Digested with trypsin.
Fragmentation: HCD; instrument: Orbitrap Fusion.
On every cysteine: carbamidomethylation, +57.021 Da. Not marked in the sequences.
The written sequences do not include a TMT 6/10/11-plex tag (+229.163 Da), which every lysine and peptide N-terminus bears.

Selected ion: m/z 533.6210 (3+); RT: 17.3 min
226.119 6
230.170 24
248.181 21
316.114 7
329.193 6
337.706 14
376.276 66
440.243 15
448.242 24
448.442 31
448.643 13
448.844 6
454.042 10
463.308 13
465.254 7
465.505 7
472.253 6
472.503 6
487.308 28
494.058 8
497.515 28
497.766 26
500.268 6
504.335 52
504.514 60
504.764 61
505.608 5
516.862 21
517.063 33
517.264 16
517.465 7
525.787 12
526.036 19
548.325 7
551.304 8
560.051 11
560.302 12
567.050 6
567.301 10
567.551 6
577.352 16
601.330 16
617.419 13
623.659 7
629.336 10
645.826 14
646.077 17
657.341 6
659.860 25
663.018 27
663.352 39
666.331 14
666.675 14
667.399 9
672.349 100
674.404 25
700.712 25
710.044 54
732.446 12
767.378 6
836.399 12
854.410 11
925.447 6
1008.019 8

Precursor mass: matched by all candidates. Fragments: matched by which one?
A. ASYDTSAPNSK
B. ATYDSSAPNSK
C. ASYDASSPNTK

A fits best.

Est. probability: 99%
Annotation: 230.170 [whole tag], 329.193 [y4-NH3^2], 337.706 [y4^2], 376.276 [y1], 463.308 [y2], 551.304 [b3], 577.352 [y3], 666.331 [b4], 674.404 [y4], 767.378 [b5], 836.399 [b6-H2O], 854.410 [b6], 925.447 [b7]